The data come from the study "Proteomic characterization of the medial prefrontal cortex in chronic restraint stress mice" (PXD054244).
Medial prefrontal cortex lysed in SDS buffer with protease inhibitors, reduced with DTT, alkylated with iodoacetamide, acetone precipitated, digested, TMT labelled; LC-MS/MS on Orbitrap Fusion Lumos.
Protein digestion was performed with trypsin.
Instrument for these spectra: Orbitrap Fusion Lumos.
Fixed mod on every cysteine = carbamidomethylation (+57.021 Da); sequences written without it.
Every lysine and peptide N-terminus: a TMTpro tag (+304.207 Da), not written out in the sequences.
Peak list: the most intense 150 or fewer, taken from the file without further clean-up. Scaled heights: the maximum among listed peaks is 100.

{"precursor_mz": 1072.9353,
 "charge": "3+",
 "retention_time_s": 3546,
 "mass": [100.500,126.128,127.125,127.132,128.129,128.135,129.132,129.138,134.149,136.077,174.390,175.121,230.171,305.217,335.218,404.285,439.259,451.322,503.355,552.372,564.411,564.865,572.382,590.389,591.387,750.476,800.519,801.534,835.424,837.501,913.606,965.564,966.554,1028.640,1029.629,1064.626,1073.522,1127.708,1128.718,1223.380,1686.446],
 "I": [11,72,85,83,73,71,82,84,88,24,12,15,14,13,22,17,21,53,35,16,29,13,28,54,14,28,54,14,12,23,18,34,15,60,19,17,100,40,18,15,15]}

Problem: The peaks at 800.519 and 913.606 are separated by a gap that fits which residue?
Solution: The observed gap, 113.087, agrees with the residue mass of leucine or isoleucine (L/I), 113.084.

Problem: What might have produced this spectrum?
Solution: VVSPIIDVINMDNFQYVGASADLK
Chance of being right: 90%

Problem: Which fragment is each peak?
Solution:
| m/z | ion |
|---|---|
| 126.13 | reporter |
| 127.13 | reporter |
| 127.13 | reporter |
| 128.13 | reporter |
| 128.14 | reporter |
| 129.13 | reporter |
| 129.14 | reporter |
| 134.15 | reporter |
| 136.08 | imm Y |
| 305.22 | intact tag |
| 404.29 | b(1)+ |
| 439.26 | int. PIID |
| 451.32 | y(1)+ |
| 503.36 | b(2)+ |
| 564.41 | y(2)+ |
| 572.38 | b(3)-H2O+ |
| 590.39 | b(3)+ |
| 750.48 | y(4)+ |
| 800.52 | b(5)+ |
| 837.50 | y(5)+ |
| 913.61 | b(6)+ |
| 965.56 | y(7)+ |
| 1028.64 | b(7)+ |
| 1064.63 | y(8)+ |
| 1127.71 | b(8)+ |
| 1128.72 | b(8)+ 13C |

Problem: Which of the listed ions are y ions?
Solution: y1, y2, y4, y5, y7 and y8.

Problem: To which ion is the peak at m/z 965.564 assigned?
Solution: m/z 965.564 is y(7)+: the last 7 residues (GASADLK), charge 1+.

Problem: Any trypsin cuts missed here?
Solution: Zero missed sites.

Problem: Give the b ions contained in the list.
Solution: b1, b2, b3, b5, b6, b7 and b8.